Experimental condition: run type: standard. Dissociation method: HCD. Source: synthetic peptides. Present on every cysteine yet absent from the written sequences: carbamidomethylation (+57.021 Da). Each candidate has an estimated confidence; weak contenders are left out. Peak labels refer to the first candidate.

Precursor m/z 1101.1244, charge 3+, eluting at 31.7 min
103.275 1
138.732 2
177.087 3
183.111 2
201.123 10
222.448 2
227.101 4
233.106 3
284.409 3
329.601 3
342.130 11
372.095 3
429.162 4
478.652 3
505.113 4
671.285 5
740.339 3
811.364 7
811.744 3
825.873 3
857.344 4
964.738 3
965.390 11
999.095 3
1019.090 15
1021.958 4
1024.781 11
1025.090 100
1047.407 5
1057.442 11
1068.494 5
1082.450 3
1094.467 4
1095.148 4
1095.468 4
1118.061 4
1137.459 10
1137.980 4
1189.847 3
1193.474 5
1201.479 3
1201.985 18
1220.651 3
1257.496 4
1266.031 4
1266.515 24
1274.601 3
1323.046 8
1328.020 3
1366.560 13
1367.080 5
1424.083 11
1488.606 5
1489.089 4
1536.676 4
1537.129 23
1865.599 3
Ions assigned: 201.12 = a2, 342.13 = int(PED), 429.16 = int(PEDS), 671.29 = int(PEDSLE), 811.36 = y6, 965.39 = y16++, 1025.09 = y26+++, 1057.44 = y18++, 1095.47 = p-NH3+++, 1137.46 = y19++, 1193.47 = y20-NH3++, 1201.99 = y20++, 1257.50 = y21-H2O++, 1266.52 = y21++, 1323.05 = y22++, 1366.56 = y23++, 1424.08 = y24++, 1488.61 = y25++, 1537.13 = y26++
Matches: {"EVPEDSLEECAITCSNSHGPYDCNQPHR": 0.90}
PTMs: only the fixed ones; Molecular formula: C133H201N41O52S3; Calculated mass: 3300.3506 Da; Share of listed intensity explained: 66%; Order not shown by the fragments: E1-V2, A11-I12, T13-D22, C23-R28